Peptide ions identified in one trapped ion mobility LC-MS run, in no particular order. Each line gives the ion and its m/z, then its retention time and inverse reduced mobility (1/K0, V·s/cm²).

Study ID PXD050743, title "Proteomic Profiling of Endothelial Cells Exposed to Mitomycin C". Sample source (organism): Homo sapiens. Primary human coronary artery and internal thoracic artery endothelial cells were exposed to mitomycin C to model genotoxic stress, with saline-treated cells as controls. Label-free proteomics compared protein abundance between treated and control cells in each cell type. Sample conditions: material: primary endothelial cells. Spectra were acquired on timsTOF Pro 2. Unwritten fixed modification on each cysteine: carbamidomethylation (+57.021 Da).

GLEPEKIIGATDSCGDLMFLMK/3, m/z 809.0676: 56.0 min, 1/K0 1.084
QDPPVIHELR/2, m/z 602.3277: 16.2 min, 1/K0 0.955
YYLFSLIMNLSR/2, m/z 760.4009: 63.0 min, 1/K0 1.052
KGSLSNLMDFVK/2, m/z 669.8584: 40.8 min, 1/K0 1.019
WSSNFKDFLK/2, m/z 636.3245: 35.6 min, 1/K0 0.970
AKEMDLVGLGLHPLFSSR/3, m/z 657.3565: 49.6 min, 1/K0 0.901
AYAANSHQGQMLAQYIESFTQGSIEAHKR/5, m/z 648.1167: 50.7 min, 1/K0 0.912
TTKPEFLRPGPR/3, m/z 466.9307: 12.6 min, 1/K0 0.746
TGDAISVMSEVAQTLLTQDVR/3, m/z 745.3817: 63.3 min, 1/K0 0.974
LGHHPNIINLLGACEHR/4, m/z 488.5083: 27.5 min, 1/K0 0.828
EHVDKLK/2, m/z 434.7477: 5.2 min, 1/K0 0.790
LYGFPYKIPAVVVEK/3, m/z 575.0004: 49.6 min, 1/K0 0.878
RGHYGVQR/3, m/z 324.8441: 4.5 min, 1/K0 0.717
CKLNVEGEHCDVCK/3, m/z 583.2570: 9.2 min, 1/K0 0.876
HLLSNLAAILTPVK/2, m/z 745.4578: 55.4 min, 1/K0 1.063
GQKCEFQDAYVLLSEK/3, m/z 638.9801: 37.1 min, 1/K0 0.904
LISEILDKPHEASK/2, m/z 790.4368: 19.9 min, 1/K0 1.116
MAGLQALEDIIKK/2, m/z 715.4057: 51.1 min, 1/K0 1.040
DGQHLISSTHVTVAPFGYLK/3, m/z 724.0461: 42.2 min, 1/K0 0.939
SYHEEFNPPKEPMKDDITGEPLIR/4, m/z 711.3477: 30.9 min, 1/K0 0.978
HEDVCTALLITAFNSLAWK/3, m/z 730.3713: 62.1 min, 1/K0 1.020
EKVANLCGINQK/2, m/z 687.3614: 12.2 min, 1/K0 0.970
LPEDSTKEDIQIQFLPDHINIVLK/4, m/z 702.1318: 54.8 min, 1/K0 0.942
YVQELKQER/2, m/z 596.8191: 8.1 min, 1/K0 0.939
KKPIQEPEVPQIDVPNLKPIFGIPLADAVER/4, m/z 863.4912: 58.1 min, 1/K0 1.091
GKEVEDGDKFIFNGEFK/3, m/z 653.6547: 30.0 min, 1/K0 0.928
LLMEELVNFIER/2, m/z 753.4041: 62.2 min, 1/K0 1.066
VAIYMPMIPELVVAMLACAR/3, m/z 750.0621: 64.4 min, 1/K0 1.013
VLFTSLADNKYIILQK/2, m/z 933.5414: 48.6 min, 1/K0 1.264
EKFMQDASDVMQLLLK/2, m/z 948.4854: 59.8 min, 1/K0 1.187
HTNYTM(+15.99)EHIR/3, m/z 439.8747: 7.0 min, 1/K0 0.753
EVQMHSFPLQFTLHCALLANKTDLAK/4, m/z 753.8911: 50.7 min, 1/K0 0.988
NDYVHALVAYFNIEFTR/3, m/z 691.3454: 61.5 min, 1/K0 0.952
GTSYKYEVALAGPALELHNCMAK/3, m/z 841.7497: 38.6 min, 1/K0 1.113
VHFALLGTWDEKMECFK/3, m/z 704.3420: 49.4 min, 1/K0 0.918
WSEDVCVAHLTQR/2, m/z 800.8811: 25.1 min, 1/K0 1.099
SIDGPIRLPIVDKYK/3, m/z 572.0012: 37.5 min, 1/K0 0.852
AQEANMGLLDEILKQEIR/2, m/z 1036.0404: 56.7 min, 1/K0 1.293
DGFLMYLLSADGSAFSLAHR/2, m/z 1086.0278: 62.2 min, 1/K0 1.325
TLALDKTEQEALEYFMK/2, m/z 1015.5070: 55.2 min, 1/K0 1.262
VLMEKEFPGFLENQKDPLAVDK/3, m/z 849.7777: 45.3 min, 1/K0 0.993
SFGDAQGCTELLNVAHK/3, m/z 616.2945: 29.0 min, 1/K0 0.868
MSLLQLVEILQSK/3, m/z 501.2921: 63.2 min, 1/K0 0.803
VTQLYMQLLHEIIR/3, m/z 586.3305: 59.7 min, 1/K0 0.876
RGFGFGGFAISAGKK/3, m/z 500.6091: 30.7 min, 1/K0 0.853
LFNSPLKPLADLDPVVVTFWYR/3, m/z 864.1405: 62.6 min, 1/K0 1.169
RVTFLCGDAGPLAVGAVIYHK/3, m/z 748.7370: 47.8 min, 1/K0 1.054
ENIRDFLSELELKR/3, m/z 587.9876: 51.1 min, 1/K0 0.836
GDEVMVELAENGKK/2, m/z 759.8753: 22.1 min, 1/K0 1.047
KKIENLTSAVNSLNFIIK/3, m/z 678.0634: 47.1 min, 1/K0 0.867
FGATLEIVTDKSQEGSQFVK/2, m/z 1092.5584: 36.8 min, 1/K0 1.323
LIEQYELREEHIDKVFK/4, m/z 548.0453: 29.0 min, 1/K0 0.807
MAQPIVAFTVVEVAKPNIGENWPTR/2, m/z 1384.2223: 56.9 min, 1/K0 1.525
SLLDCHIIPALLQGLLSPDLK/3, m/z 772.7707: 63.8 min, 1/K0 0.897
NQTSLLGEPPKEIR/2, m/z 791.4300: 21.9 min, 1/K0 1.087
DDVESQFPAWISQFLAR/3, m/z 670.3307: 63.1 min, 1/K0 0.845
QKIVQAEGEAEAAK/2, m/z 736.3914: 8.7 min, 1/K0 1.037
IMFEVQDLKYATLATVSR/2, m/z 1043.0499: 52.4 min, 1/K0 1.309
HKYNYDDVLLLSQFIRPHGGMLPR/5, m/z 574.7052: 51.8 min, 1/K0 0.922
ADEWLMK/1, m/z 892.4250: 29.4 min, 1/K0 1.120
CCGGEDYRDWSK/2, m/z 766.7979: 11.5 min, 1/K0 1.003
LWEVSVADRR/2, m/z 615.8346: 22.2 min, 1/K0 0.943
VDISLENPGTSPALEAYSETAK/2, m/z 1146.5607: 42.4 min, 1/K0 1.300
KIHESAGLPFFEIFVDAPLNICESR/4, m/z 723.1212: 61.7 min, 1/K0 0.853
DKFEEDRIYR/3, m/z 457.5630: 12.0 min, 1/K0 0.757
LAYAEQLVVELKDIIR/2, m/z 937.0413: 61.4 min, 1/K0 1.236
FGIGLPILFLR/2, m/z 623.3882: 63.3 min, 1/K0 0.932
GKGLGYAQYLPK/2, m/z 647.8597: 24.4 min, 1/K0 0.988